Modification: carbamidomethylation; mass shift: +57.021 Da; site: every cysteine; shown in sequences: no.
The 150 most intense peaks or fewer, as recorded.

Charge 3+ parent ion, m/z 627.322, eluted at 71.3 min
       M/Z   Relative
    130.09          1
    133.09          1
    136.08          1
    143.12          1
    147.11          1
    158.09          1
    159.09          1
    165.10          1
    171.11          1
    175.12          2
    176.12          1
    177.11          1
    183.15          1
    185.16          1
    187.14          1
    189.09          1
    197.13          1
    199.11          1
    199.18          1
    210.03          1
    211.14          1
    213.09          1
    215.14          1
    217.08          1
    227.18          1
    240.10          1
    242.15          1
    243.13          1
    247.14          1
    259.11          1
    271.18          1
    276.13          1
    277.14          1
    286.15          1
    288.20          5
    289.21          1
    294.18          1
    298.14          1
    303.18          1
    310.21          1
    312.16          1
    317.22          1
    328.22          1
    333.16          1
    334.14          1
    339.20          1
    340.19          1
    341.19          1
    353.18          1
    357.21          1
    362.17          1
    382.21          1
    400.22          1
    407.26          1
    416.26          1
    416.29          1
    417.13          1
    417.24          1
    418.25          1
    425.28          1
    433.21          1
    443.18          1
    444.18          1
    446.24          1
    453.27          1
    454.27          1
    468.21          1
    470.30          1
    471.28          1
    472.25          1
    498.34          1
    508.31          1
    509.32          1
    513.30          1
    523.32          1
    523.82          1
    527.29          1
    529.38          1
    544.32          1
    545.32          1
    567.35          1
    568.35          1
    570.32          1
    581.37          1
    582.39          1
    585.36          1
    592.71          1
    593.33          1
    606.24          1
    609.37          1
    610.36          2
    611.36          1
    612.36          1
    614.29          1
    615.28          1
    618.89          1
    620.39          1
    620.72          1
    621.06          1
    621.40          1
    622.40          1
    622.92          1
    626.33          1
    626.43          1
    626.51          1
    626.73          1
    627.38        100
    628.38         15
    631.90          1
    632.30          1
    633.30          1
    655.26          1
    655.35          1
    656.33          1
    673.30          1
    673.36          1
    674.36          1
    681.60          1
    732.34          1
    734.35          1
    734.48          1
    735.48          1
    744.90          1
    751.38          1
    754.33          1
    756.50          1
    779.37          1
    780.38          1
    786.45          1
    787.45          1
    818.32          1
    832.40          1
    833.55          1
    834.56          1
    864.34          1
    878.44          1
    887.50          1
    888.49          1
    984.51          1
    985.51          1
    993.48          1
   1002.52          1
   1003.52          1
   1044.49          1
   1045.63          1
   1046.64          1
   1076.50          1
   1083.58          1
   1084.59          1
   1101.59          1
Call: FQGIADFVDTLEQLQR (confidence 99%)
Chemical formula: C84H130N22O27
Calculated monoisotopic mass: 1878.9476 Da
Intensity explained: 5%
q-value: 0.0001
From protein: Transcriptional repressor NrdR (nrdR, Q55622)
Protein positions: 134-149
Measured neutral mass: 1878.944 Da
Residues the ladder does not order: F1-Q2, A5-D6
Marked peaks:
m/z 175.12: y1
m/z 303.18: y2
m/z 416.26: y3
m/z 544.32: y4
m/z 673.36: y5
m/z 786.45: y6
m/z 887.50: y7
m/z 1002.52: y8
m/z 1101.59: y9
m/z 276.13: b2
m/z 333.16: b3
m/z 446.24: b4
m/z 632.30: b6
m/z 779.37: b7
m/z 878.44: b8
m/z 993.48: b9
m/z 158.09: y1-NH3
m/z 286.15: y2-NH3
m/z 527.29: y4-NH3
m/z 655.35: y5-H2O
m/z 656.33: y5-NH3
m/z 984.51: y8-H2O
m/z 1083.58: y9-H2O
m/z 259.11: b2-NH3
m/z 614.29: b6-H2O
m/z 615.28: b6-NH3
m/z 1076.50: b10-H2O
m/z 418.25: a4
m/z 751.38: a7
m/z 242.15: internal GIA
m/z 334.14: internal ADF
m/z 362.17: internal DFV
m/z 433.21: internal ADFV
m/z 176.12: y1 13C
m/z 277.14: b2 13C
m/z 545.32: y4 13C
m/z 633.30: b6 13C
m/z 674.36: y5 13C
m/z 780.38: b7 13C
m/z 787.45: y6 13C
m/z 888.49: y7 13C
m/z 1003.52: y8 13C
m/z 1084.59: y9-H2O 13C
Another precursor seems to contribute: ILYPTEDPDVLLTIFK/3 at m/z 626.35, with y1 147.11, b2 227.18, y2 294.18, y3 407.26, y4 508.31, y5 621.40, y6 734.48, b7 832.40, y7 833.55, b9 1044.49, y9 1045.63

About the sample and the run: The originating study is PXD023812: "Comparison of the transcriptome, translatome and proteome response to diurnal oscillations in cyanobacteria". Derived from Synechocystis sp. PCC 6803 substr. GT-I. Recorded for this sample: strain: PCC 6803 substrain GT-I; material: cells; medium: BG-11; setting: turbidostat photobioreactor, artificial day-night light regime, 7% CO2. Protease used: trypsin. Spectra were recorded on Q Exactive HF using HCD fragmentation.